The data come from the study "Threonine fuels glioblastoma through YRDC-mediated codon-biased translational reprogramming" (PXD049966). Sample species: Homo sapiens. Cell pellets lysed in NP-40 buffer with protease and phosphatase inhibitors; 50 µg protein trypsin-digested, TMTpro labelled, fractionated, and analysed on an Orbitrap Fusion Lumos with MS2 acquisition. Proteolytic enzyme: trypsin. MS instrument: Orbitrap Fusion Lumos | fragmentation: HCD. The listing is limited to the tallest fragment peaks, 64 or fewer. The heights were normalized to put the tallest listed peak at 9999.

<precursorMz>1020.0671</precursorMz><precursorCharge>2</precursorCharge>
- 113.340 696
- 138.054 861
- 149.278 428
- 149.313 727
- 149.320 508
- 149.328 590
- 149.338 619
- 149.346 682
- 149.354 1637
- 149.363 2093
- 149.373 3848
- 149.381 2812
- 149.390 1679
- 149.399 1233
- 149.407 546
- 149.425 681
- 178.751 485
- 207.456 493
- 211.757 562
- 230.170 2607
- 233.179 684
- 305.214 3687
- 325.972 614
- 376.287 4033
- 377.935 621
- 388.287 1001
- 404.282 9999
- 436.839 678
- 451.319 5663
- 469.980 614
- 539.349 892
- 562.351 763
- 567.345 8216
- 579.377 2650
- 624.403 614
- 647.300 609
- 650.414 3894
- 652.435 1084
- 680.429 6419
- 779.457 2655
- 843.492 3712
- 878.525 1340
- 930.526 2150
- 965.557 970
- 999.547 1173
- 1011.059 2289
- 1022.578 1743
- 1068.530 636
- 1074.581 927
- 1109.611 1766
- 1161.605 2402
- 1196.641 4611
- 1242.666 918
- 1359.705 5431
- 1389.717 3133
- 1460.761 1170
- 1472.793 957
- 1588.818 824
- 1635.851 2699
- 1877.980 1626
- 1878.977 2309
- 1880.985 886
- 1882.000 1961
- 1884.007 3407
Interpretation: (+304.21)-VYIYSSGSVEAQK(+304.21)
ID confidence: 99%
Elemental formula: C80[13C]14H149N17[15N]4O28; Calculated monoisotopic mass: 2038.1232 Da; Error: -1.7 ppm; Bond coverage: 12 of 12; Protein: Enolase-phosphatase E1 (ENOPH1, Q9UHY7); Measured neutral mass: 2038.120 Da
Fragment matches: 451.32 y1 | 579.38 y2 | 650.41 y3 | 779.46 y4 | 878.53 y5 | 965.56 y6 | 1022.58 y7 | 1109.61 y8 | 1196.64 y9 | 1359.71 y10 | 1472.79 y11 | 1635.85 y12 | 404.28 b1 | 567.35 b2 | 680.43 b3 | 843.49 b4 | 930.53 b5 | 1074.58 b7 | 1161.61 b8 | 1389.72 b10 | 1460.76 b11 | 1588.82 b12 | 562.35 y2-NH3 | 999.55 b6-H2O | 1242.67 b9-H2O | 376.29 a1 | 539.35 a2 | 652.44 a3 | 1011.06 prec-H2O²⁺ | 305.21 whole tag